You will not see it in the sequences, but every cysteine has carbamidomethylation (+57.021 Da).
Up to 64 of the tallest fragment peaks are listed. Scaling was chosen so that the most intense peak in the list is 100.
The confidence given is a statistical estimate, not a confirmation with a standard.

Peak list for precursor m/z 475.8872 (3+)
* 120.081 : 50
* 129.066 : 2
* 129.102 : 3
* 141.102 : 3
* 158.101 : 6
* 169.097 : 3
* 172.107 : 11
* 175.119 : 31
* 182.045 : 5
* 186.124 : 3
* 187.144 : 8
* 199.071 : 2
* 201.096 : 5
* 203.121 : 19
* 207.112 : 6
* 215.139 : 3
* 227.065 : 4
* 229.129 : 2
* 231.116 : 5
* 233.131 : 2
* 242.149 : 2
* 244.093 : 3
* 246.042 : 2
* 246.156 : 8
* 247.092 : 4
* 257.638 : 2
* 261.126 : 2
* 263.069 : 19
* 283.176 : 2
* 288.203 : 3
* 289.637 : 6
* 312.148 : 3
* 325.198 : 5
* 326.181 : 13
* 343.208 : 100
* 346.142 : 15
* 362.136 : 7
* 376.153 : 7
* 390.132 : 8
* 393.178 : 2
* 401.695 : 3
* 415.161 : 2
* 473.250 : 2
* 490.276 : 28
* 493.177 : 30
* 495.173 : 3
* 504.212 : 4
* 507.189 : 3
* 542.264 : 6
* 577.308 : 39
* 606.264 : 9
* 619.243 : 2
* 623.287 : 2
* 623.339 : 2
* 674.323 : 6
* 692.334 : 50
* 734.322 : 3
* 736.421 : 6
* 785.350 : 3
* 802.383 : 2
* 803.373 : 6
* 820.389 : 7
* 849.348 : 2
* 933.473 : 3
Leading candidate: MVDM[Oxidation]LQDSFPAR (0.95)
Modified residues: oxidation on M4; Monoisotopic mass: 1424.6428 Da; Cleavages seen: 10 of 11; Source protein: Retinaldehyde-binding protein 1 (RLBP1, P12271); Protein positions: 223-234; Taxon: Homo sapiens; Residues the ladder does not order: M1-V2
Fragment matches: 120.08 = imm F, 141.10 = int PA-CO, 169.10 = int PA, 172.11 = y3^2+, 175.12 = y1, 203.12 = a2, 229.13 = y2-NH3, 231.12 = b2, 233.13 = int M[Oxidation]L-CO, 242.15 = int LQ, 244.09 = int QD, 246.16 = y2, 261.13 = int M[Oxidation]L, 263.07 = int DM[Oxidation], 325.20 = y3-H2O, 326.18 = y3-NH3, 343.21 = y3, 346.14 = b3, 362.14 = int VDM[Oxidation], 376.15 = int DM[Oxidation]L, 401.70 = y7-H2O^2+, 473.25 = y4-NH3, 490.28 = y4, 493.18 = b4, 504.21 = int DM[Oxidation]LQ, 542.26 = b5-CH4SO, 577.31 = y5, 606.26 = b5, 674.32 = y6-H2O, 692.33 = y6, 734.32 = b6, 785.35 = b7-CH4SO, 802.38 = y7-H2O, 803.37 = y7-NH3, 820.39 = y7, 849.35 = b7, 933.47 = y8

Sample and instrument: Sample source (organism): Homo sapiens. The sample was digested using trypsin. Fragmentation was carried out by HCD.